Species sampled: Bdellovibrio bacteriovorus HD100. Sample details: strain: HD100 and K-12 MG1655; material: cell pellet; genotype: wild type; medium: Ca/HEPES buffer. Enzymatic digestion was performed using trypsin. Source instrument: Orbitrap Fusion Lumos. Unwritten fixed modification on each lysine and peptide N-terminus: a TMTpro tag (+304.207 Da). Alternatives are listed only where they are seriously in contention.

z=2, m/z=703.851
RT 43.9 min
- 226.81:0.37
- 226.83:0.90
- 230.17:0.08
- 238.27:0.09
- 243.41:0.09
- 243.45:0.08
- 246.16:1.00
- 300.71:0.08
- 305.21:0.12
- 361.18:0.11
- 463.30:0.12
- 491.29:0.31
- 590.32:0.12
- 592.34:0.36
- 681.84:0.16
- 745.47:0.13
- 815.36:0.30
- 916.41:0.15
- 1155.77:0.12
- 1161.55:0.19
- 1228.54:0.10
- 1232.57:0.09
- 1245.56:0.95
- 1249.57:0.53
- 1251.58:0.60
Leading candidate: WTPNNEDAR
Confidence: almost certain, 99%
PTMs: only the fixed ones
Chemical formula: C54[13C]7H92N16[15N]2O20
Precursor neutral mass: 1405.687 Da
Order not fixed by the main ion series: P3-E6
Peaks accounted for:
246.16 → y_2
361.18 → y_3
815.36 → y_7
916.41 → y_8
491.29 → b_1
592.34 → b_2
1161.55 → b_7
1232.57 → b_8
463.30 → a_1
305.21 → whole tag